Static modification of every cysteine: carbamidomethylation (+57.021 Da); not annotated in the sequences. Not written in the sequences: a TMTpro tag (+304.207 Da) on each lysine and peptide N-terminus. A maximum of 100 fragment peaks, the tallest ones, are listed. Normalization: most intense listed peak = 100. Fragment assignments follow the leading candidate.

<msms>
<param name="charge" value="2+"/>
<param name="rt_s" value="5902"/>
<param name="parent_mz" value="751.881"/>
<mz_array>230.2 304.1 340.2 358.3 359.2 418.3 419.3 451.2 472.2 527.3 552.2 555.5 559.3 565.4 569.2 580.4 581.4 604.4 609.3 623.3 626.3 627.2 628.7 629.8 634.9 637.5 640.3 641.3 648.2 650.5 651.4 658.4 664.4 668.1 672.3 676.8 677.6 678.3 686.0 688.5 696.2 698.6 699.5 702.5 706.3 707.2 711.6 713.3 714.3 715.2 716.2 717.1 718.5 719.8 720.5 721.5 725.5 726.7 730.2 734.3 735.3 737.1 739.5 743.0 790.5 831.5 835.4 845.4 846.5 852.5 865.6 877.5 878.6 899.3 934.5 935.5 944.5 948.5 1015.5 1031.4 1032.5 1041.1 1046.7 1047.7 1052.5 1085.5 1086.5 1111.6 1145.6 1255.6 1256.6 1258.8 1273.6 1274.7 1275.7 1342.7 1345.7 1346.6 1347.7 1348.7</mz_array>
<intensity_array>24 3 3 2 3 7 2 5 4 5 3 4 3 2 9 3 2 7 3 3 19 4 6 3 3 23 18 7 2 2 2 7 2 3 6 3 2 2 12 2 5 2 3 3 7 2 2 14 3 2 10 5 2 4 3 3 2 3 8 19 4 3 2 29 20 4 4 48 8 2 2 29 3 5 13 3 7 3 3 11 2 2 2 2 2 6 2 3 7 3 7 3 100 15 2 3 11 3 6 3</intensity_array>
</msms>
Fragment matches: 230.2 y2+, 358.3 y3+, 472.2 y4+, 569.2 y5+, 626.3 y6+, 713.3 y7+, 899.3 y8+, 1085.5 y10+, 418.3 b1+, 604.4 b3+, 790.5 b4+, 877.5 b5+, 934.5 b6+, 1031.4 b7+, 1145.6 b8+, 1273.6 b9+, 340.2 y3-H2O+, 552.2 y5-NH3+, 609.3 y6-NH3+, 1255.6 b9-H2O+, 1256.6 b9-NH3+, 1342.7 a10+, 743.0 parent-H2O++, 419.3 b1+ iso1, 627.2 y6+ iso1, 714.3 y7+ iso1, 878.6 b5+ iso1, 935.5 b6+ iso1, 1032.5 b7+ iso1, 1086.5 y10+ iso1, 1274.7 b9+ iso1
Match: IGEWSGPNQPN [0.99]
Molecular formula: C60[13C]7H100N16[15N]2O21
Bond coverage: 8 of 10
From protein: Trinucleotide repeat-containing gene 6B protein (TNRC6B, Q9UPQ9)
Organism: Homo sapiens
Order not fixed by the main ion series: G2-E3, P10-N11

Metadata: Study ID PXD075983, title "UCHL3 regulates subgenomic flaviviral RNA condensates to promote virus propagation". The sample was taken from Homo sapiens. Proteins were subjected to digestion with trypsin. Spectra from Q Exactive HF, fragmentation method CID. MS2 resolution: low (0.5 m/z tolerance).